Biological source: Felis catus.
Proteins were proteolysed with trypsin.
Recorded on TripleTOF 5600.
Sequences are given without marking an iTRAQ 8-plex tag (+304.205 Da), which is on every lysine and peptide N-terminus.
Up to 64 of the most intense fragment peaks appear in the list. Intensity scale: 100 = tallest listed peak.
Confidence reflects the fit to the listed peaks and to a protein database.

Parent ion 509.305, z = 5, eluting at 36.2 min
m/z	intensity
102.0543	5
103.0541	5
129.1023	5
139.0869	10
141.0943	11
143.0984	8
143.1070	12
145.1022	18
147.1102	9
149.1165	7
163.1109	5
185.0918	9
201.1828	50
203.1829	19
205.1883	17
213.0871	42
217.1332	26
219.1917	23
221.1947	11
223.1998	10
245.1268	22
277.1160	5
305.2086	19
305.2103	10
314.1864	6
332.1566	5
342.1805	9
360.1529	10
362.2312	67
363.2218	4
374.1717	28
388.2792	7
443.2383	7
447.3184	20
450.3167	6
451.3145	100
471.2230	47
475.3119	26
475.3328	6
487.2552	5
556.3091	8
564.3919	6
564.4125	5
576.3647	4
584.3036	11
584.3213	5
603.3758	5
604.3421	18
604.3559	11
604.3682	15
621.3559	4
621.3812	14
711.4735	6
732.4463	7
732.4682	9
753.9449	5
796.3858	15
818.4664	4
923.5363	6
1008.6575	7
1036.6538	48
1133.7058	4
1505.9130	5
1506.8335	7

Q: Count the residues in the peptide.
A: The peptide is 14 residues long.

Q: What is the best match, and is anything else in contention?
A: GIEKPPFELPDFIK, 99%

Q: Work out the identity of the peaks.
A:
102.05 → immonium E
305.21 → cleaved tag
342.18 → int PPF
360.15 → int PDF
362.23 → b1
447.32 → a2
451.31 → y1
471.22 → int PPFE
475.31 → b2
564.39 → y2
576.36 → a3
584.30 → int PPFEL
604.36 → b3
711.47 → y3
753.94 → b8 2+
923.54 → y5
1008.66 → a4
1036.65 → b4
1133.71 → b5
1506.83 → y10

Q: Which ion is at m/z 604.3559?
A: m/z 604.3559 = b3; the first 3 residues (GIE), charge 1+.

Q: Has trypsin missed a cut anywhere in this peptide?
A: It has none.

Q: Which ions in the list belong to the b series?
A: b1, b2, b3, b4, b5 and b8.

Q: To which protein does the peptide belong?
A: PSP proline-rich domain-containing protein (SF3B2, A0ABI8ART7), residues 517 to 530.